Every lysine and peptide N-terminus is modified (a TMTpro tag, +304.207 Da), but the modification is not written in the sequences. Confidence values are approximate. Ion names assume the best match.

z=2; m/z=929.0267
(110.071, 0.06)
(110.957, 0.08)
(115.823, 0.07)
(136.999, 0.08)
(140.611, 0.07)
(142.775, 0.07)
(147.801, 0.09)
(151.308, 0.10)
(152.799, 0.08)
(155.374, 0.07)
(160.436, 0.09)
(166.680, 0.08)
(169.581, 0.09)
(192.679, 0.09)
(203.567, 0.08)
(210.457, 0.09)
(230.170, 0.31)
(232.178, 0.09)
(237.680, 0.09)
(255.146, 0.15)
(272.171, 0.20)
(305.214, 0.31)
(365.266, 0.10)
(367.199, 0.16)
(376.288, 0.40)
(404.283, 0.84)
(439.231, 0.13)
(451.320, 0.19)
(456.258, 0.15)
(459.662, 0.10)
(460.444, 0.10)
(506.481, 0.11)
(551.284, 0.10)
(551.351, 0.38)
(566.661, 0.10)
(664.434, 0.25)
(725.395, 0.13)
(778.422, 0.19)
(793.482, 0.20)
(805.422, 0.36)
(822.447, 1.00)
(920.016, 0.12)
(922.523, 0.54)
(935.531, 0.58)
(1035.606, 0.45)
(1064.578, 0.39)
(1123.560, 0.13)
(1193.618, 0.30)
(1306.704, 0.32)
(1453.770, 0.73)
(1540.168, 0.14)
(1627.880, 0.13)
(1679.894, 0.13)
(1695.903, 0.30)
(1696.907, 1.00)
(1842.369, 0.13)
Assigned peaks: 272.171 = y2, 456.258 = y4, 725.395 = y7, 822.447 = y8, 935.531 = y9, 1064.578 = y10, 1193.618 = y11, 1306.704 = y12, 1453.770 = y13, 404.283 = b1, 551.351 = b2, 664.434 = b3, 793.482 = b4, 922.523 = b5, 1035.606 = b6, 255.146 = y2-NH3, 439.231 = y4-NH3, 805.422 = y8-NH3, 376.288 = a1, 920.016 = parent-H2O 2+, 367.199 = int PPAT, 551.284 = int PPATPS, 305.214 = tag ion
Interpretation: VFLEELPPATPSPR (0.99)
Modifications: only the fixed ones
Formula: C80[13C]7H138N18[15N]2O24
Theoretical neutral mass: 1856.0368 Da
Mass error: +1.1 ppm
Bonds covered: 9 of 13
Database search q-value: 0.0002
Source protein: Sodium-dependent phosphate transport protein 2A (Slc34a1, Q60825)
Position in protein: 612-625
Taxon: Mus musculus
Order taken from the database: P8-T10, P11-S12, P13-R14

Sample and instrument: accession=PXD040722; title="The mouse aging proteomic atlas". The sample was taken from Mus musculus. Sample details: strain: C57BL/6J; genotype: wild type; mixed in run: ages 6, 15, 24 and 30 months. Proteolysis was carried out with trypsin. For these measurements the instrument was Orbitrap Fusion Lumos.